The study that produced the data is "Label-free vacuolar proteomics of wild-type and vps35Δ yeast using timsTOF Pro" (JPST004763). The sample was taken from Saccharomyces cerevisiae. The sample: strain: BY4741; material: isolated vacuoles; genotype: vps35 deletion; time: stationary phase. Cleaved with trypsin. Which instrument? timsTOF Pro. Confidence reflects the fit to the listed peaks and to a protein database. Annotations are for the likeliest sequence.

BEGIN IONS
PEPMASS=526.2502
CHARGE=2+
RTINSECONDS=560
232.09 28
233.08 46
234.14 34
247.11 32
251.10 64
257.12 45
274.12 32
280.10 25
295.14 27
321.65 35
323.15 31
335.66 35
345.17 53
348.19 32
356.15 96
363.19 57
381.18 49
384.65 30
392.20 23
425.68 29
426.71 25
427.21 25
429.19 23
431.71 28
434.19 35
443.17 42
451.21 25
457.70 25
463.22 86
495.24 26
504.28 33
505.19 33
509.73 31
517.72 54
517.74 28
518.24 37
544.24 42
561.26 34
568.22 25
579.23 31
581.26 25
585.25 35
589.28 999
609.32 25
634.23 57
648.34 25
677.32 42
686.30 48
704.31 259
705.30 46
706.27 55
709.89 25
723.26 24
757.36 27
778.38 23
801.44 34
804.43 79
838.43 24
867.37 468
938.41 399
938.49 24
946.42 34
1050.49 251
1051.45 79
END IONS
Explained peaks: 363.19 y3; 589.28 y5; 295.14 y5++; 704.31 y6; 867.37 y7; 434.19 y7++; 938.41 y8; 348.19 b3; 463.22 b4; 345.17 y3-H2O; 686.30 y6-H2O; 425.68 y7-NH3++; 517.74 p-NH3++; 356.15 internal-PEE; 443.17 internal-PEES; 505.19 internal-YDPE
Match: IAYDPEESK
Confidence in the match: 99%
Other possibilities: n/a
Molecular formula: C46H70N10O18
Theoretical neutral mass: 1050.4870 Da
Precursor error: -1.1 ppm
Backbone bonds with an ion: 5 of 8
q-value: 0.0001
Organism: Saccharomyces cerevisiae
Neutral mass: 1050.486 Da